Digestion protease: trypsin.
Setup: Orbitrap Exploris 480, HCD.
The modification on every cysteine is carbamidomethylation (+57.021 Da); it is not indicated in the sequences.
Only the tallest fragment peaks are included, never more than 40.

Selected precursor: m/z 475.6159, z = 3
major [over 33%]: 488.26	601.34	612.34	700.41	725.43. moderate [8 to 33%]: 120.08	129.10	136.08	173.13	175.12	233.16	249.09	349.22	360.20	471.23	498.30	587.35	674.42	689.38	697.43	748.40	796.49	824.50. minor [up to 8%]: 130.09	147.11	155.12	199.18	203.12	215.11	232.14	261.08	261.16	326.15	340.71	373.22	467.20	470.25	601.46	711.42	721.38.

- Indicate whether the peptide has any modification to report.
  No modification to report.

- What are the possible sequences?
  LRLDNIVIQQGR - 99%

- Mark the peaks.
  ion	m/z
y1	175.12
y2-NH3	215.11
y2	232.14
y3	360.20
y4-NH3	471.23
y4	488.26
b4	498.30
y5	601.34
b5	612.34
a6	697.43
y6	700.41
b6	725.43
b7	824.50

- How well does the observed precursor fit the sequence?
  The expected m/z is 475.6159, making the error -0.1 ppm.